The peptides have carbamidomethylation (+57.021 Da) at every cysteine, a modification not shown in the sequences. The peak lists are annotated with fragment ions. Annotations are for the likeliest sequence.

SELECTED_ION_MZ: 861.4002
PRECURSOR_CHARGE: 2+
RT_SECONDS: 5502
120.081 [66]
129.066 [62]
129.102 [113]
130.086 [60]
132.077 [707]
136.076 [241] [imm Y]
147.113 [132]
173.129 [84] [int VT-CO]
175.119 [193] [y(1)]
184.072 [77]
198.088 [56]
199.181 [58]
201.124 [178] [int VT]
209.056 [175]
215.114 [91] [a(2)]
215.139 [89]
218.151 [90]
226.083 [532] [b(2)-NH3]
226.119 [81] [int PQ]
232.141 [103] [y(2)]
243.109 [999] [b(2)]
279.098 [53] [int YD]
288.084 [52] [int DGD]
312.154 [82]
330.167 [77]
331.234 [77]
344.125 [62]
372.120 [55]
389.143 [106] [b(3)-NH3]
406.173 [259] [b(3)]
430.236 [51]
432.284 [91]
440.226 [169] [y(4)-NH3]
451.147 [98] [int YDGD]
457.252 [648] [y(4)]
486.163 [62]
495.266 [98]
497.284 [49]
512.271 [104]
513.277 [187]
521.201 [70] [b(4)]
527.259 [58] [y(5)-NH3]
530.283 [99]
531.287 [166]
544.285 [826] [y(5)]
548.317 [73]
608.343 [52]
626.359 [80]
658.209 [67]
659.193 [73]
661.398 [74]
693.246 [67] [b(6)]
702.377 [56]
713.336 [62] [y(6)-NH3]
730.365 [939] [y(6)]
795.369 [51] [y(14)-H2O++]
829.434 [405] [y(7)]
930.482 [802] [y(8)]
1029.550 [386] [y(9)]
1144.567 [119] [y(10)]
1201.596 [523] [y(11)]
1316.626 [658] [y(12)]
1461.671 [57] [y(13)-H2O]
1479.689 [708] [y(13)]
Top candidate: NQYDGDVTVWSPQGR, 99%
Molecular formula: C74H108N22O26
Calculated mass: 1720.7805 Da
Organism: Caenorhabditis elegans
Residues whose order the peaks leave open: N1-Q2, P12-Q13

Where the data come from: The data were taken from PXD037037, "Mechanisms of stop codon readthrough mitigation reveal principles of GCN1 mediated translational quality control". Species in the dataset: Caenorhabditis elegans and Homo sapiens. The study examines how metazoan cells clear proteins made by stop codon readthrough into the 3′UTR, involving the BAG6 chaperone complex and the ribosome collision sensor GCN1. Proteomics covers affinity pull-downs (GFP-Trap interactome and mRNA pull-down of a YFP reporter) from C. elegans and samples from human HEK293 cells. Proteins were proteolysed with trypsin. Data were collected with HCD fragmentation on Q Exactive HF.